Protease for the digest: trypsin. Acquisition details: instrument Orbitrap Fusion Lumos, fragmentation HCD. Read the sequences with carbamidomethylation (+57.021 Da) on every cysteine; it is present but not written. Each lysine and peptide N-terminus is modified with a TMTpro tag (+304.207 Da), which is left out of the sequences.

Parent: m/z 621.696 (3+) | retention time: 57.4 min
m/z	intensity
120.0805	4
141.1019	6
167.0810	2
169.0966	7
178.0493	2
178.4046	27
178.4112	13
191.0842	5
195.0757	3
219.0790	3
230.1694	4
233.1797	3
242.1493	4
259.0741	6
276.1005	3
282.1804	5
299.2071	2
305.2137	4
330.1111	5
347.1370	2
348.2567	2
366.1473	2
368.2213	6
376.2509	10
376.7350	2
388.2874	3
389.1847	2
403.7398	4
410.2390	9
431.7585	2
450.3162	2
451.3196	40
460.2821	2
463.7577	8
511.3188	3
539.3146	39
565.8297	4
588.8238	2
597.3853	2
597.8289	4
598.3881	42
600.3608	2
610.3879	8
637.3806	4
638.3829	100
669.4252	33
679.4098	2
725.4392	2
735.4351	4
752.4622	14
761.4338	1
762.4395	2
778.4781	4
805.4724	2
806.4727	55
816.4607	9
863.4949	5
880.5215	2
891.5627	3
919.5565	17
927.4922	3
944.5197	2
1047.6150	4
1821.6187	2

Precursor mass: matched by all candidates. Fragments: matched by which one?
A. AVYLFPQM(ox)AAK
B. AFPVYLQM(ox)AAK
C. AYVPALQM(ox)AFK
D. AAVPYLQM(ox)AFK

The peptide is AYVPALQM(ox)AFK (C).

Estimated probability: 99%
Fragment matches:
ion	m/z
y1 +K	451.3196
y2 +F	598.3881
y3 +A	669.4252
y4 +M(ox)	816.4607
y5 +Q	944.5197
b1 +A	376.2509
b2 +Y	539.3146
b3 +V	638.3829
b4 +P	735.4351
b5 +A	806.4727
b6 +L	919.5565
b7 +Q	1047.6150
y4-CH4SO	752.4622
y5-CH4SO	880.5215
y5-NH3	927.4922
a1	348.2567
a2	511.3188
a3	610.3879
a5	778.4781
a6	891.5627
p-CH4SO+++	600.3608
int PA-CO	141.1019
int PA	169.0966
int M(ox)A-CO	191.0842
int M(ox)A	219.0790
int LQ	242.1493
int QM(ox)	276.1005
int PAL	282.1804
int QM(ox)A	347.1370
int M(ox)AF	366.1473
int LQM(ox)	389.1847
int PALQ	410.2390
imm. F	120.0805
whole tag	305.2137